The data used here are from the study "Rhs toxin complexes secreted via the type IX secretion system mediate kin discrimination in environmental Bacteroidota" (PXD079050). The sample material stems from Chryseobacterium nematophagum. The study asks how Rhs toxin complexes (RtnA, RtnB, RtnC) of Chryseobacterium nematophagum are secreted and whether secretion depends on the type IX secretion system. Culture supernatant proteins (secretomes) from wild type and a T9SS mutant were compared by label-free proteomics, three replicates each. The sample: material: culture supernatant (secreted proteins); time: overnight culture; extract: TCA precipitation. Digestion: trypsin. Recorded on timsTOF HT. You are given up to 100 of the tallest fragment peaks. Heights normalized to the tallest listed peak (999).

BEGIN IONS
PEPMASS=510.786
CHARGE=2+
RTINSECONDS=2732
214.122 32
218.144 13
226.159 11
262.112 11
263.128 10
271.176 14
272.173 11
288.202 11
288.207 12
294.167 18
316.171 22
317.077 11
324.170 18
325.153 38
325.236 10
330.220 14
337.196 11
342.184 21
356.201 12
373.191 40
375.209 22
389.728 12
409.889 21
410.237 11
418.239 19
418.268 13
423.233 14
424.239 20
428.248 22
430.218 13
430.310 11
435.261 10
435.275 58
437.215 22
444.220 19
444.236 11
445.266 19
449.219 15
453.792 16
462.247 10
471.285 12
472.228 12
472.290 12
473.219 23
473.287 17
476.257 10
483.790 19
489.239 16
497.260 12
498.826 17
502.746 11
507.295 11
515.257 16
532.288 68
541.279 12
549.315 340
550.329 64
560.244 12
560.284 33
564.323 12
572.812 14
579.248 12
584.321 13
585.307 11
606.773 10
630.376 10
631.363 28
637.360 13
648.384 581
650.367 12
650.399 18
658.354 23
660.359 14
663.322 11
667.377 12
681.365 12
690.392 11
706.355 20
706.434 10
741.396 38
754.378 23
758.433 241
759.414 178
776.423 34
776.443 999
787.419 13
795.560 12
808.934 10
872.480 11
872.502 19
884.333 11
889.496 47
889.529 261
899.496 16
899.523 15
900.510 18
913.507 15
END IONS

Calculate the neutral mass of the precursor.
Taking the proton mass 1.00728 off the m/z and then multiplying by 2 gives 1019.557 Da.

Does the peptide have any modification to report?
No modifications to list.

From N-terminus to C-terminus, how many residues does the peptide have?
Peptide length = 8 residues.

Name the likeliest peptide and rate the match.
{"MLQVNFLR": "confident"}

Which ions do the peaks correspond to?
776.443 [y6+] | 648.384 [y5+] | 549.315 [y4+] | 889.529 [y7+] | 759.414 [y6-NH3+] | 532.288 [y4-NH3+] | 435.275 [y3+] | 373.191 [b3+] | 631.363 [y5-NH3+] | 445.266 [y7++] | 872.502 [y7-NH3+] | 271.176 [y2-NH3+] | 288.202 [y2+]

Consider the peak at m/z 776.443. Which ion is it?
The peak at m/z 776.443 belongs to y6+, i.e. the last 6 residues (QVNFLR), charge 1+.

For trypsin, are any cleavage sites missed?
No.

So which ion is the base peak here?
m/z 776.443 is y6+: the last 6 residues (QVNFLR), charge 1+.